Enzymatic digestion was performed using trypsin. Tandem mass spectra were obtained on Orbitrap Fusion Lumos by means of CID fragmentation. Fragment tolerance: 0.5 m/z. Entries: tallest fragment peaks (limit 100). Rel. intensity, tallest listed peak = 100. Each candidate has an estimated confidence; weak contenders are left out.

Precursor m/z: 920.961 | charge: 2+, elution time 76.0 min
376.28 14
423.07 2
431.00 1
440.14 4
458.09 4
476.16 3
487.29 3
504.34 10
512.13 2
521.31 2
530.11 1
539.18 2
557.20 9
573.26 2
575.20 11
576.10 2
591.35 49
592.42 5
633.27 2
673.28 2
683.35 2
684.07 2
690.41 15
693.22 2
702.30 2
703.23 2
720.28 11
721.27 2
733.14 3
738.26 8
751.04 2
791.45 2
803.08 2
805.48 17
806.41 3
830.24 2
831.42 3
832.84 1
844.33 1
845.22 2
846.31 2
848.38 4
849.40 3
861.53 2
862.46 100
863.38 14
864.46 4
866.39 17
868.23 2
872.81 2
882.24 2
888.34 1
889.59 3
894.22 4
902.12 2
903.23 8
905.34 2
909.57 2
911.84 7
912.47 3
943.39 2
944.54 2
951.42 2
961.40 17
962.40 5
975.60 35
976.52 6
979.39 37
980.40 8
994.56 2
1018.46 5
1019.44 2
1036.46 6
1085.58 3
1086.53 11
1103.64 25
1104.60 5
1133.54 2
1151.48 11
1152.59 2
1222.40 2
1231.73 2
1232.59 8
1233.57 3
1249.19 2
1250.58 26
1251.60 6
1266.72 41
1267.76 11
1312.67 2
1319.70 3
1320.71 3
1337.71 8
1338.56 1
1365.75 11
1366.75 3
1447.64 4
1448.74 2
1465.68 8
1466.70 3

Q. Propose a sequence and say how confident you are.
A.
  SGDSEVYQLGDVSQK(+229.16): 99%

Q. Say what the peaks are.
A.
* 376.28 = y1 +K(+229.16)
* 504.34 = y2 +Q
* 591.35 = y3 +S
* 690.41 = y4 +V
* 805.48 = y5 +D
* 862.46 = y6 +G
* 975.60 = y7 +L
* 1103.64 = y8 +Q
* 1266.72 = y9 +Y
* 1365.75 = y10 +V
* 683.35 = y10++
* 791.45 = y12++ +SE
* 476.16 = b5
* 575.20 = b6 +V
* 738.26 = b7 +Y
* 866.39 = b8 +Q
* 979.39 = b9 +L
* 1036.46 = b10 +G
* 1151.48 = b11 +D
* 1250.58 = b12 +V
* 1337.71 = b13 +S
* 1465.68 = b14 +Q
* 487.29 = y2-NH3
* 1085.58 = y8-H2O
* 1086.53 = y8-NH3
* 458.09 = b5-H2O
* 557.20 = b6-H2O
* 720.28 = b7-H2O
* 848.38 = b8-H2O
* 961.40 = b9-H2O
* 1018.46 = b10-H2O
* 1232.59 = b12-H2O
* 1319.70 = b13-H2O
* 1447.64 = b14-H2O
* 576.10 = b6 M+1
* 592.42 = y3 M+1
* 721.27 = b7-H2O M+1
* 806.41 = y5 M+1
* 863.38 = y6 M+1
* 976.52 = y7 M+1
* 980.40 = b9 M+1
* 1104.60 = y8 M+1
* 1152.59 = b11 M+1
* 1251.60 = b12 M+1
* 1267.76 = y9 M+1
* 1320.71 = b13-H2O M+1
* 1338.56 = b13 M+1
* 1366.75 = y10 M+1
* 1448.74 = b14-H2O M+1
* 1466.70 = b14 M+1

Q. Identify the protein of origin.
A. Single-stranded DNA-binding protein, mitochondrial (SSBP1, Q04837), residues 67 to 81.

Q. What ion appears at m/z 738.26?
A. Ion: b7. m/z: 738.26. Corresponds to the first 7 residues (SGDSEVY), charge 1+.

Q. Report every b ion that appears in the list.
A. b5, b6, b7, b8, b9, b10, b11, b12, b13 and b14.